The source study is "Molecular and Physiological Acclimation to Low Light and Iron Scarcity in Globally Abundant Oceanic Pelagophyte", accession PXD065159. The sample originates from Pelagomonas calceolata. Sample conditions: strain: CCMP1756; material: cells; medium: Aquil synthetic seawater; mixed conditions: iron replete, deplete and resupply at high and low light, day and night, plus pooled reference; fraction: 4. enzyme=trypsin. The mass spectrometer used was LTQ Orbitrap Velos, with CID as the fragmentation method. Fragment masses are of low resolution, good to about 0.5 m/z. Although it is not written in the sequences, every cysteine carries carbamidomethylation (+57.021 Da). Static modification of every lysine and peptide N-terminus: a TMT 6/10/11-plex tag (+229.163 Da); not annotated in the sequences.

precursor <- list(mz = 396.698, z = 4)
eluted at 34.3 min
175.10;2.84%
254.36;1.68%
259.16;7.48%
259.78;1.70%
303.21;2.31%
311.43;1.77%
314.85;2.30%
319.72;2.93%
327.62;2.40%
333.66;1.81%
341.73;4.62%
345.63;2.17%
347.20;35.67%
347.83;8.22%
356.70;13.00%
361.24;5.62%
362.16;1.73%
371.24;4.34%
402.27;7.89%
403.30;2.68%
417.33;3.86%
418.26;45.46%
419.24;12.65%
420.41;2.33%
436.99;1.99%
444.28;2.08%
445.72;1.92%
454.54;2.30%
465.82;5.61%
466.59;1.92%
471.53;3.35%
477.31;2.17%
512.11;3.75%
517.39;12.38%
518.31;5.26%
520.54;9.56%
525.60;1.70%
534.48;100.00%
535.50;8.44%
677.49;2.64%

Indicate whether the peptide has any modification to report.
None.

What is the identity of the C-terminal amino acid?
R = arginine.

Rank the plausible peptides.
GDCDRPHVGWR [very high, 99%]

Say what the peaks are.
[(175.10, "y1"), (361.24, "y2"), (418.26, "y3"), (517.39, "y4"), (327.62, "y5²⁺"), (454.54, "y7²⁺"), (402.27, "b2"), (417.33, "b5²⁺"), (465.82, "b6²⁺"), (534.48, "b7²⁺"), (356.70, "b7³⁺"), (362.16, "y2 M+1"), (403.30, "b2 M+1"), (419.24, "y3 M+1"), (518.31, "y4 M+1")]

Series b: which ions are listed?
b2, b5, b6 and b7.

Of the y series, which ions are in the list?
y1, y2, y3, y4, y5 and y7.

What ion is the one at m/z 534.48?
What appears at m/z 534.48 is b7²⁺, namely the first 7 residues (GDCDRPH), charge 2+.